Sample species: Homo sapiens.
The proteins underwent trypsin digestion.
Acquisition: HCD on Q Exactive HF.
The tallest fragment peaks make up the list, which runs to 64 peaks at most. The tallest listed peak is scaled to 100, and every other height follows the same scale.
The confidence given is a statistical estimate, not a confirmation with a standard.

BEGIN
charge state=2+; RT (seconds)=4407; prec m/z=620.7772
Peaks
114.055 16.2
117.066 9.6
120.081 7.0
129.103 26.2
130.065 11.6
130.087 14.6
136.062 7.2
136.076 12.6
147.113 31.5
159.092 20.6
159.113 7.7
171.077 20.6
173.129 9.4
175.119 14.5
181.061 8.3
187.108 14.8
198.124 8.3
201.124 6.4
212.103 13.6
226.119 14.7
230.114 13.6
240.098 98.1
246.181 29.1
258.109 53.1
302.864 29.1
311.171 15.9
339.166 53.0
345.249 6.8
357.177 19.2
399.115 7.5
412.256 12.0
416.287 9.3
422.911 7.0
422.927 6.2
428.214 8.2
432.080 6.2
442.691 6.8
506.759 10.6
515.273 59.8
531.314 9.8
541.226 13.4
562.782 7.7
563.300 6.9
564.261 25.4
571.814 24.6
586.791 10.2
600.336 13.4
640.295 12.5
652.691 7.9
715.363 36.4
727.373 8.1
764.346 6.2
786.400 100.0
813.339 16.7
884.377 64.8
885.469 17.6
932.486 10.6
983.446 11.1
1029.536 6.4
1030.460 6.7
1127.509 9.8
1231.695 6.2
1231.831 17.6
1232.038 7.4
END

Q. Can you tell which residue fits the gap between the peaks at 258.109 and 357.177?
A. The distance between the peaks is 99.068, which fits the residue mass of valine (V), 99.068.

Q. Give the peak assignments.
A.
147.113 y1 +K
246.181 y2 +V
345.249 y3 +V
416.287 y4 +A
531.314 y5 +D
813.339 y7 +DS[Phospho]
884.377 y8 +A
442.691 y8(2+)
983.446 y9 +V
1127.509 y11 +GS
114.055 b1 +[Acetyl]-A
171.077 b2 +G
258.109 b3 +S
357.177 b4 +V
428.214 b5 +A
129.103 y1-H2O
130.087 y1-NH3
600.336 y6-H3PO4
715.363 y7-H3PO4
786.400 y8-H3PO4
885.469 y9-H3PO4
240.098 b3-H2O
339.166 b4-H2O
230.114 a3
159.113 internal-SV-CO
187.108 internal-SV

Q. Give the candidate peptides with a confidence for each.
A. [Acetyl]-AGSVADS[Phospho]DAVVK
Assignment confidence: 99%

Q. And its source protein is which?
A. Galectin-related protein (LGALSL, Q3ZCW2), residues 2 to 13.

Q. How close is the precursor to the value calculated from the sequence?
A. Calculated m/z 620.7765 implies an error of +1.2 ppm.

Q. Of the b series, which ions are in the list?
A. b1, b2, b3, b4 and b5.